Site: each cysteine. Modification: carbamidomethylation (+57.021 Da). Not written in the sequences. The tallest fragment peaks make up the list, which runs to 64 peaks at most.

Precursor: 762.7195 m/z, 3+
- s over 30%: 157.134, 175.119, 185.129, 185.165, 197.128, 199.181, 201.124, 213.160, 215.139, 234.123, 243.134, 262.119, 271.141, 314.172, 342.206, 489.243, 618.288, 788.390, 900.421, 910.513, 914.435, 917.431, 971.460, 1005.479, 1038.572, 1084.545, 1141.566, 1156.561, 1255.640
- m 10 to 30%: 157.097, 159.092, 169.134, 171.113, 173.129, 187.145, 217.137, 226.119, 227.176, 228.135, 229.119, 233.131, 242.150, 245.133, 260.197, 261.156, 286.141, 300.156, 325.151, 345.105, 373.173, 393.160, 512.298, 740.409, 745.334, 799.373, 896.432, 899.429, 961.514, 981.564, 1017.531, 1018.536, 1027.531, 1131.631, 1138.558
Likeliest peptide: ELYLSHNGIEVIEGLENNNK selected as M+1
Estimated confidence: 90%
Calculated monoisotopic mass: 2284.1335 Da
Share of listed intensity explained: 28%
Backbone bonds with an ion: 10 of 19
Measured neutral mass: 2285.137 Da (M+1 peak)
Residues the ladder does not order: E1-L2, Y3-G8, G14-L15, N19-K20
Ions assigned:
a2: 215.139
b2: 243.134
y2: 261.156
GIE internal: 300.156
y4: 489.243
y5: 618.288
y7: 788.390
b8-18: 896.432
y8-18: 899.429
y8-17: 900.421
b8: 914.435
y8: 917.431
b9: 1027.531
b10-18: 1138.558
b10: 1156.561
b11: 1255.640
Looks chimeric with: VGNLGLATSFFNER (2+), giving b2 157.097, y1 175.119, b3 271.141, y6 799.373, y8 971.460, y9 1084.545, y10 1141.566

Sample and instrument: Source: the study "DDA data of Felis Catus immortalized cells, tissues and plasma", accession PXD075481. Sample species: Felis catus. The sample: material: brain tissue; health: healthy. The enzyme used for digestion was trypsin. Fragmentation by HCD; spectra measured on Q Exactive HF.